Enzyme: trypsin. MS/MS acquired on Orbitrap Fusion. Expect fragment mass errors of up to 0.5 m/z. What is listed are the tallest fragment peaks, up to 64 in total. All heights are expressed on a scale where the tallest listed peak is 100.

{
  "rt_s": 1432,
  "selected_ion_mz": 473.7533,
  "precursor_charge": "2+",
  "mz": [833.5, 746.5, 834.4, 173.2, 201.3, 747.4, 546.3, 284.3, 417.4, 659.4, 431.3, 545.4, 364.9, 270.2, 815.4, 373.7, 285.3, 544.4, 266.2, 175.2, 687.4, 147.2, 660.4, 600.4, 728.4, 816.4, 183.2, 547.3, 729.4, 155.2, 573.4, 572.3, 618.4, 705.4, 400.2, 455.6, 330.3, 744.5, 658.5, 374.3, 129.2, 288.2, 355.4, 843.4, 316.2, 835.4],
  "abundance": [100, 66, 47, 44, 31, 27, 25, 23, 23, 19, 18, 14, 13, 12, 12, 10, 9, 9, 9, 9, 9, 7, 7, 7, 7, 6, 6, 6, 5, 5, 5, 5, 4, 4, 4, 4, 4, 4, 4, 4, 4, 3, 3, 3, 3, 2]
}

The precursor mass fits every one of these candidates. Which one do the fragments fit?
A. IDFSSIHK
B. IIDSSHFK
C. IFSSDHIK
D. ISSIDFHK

D
b and y ions that find a matching peak: 4 for A, 4 for B, 4 for C and 12 for D.

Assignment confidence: confident
Interpreted peaks: 129.2 y1-H2O; 147.2 y1; 173.2 a2; 183.2 b2-H2O; 201.3 b2; 266.2 y2-H2O; 270.2 b3-H2O; 284.3 y2; 288.2 b3; 330.3 y5^2; 364.9 y6-H2O^2; 373.7 y6^2; 417.4 y7^2; 431.3 y3; 546.3 y4; 547.3 y4+i; 659.4 y5; 660.4 y5+i; 728.4 y6-H2O; 746.5 y6; 747.4 y6+i; 833.5 y7; 834.4 y7+i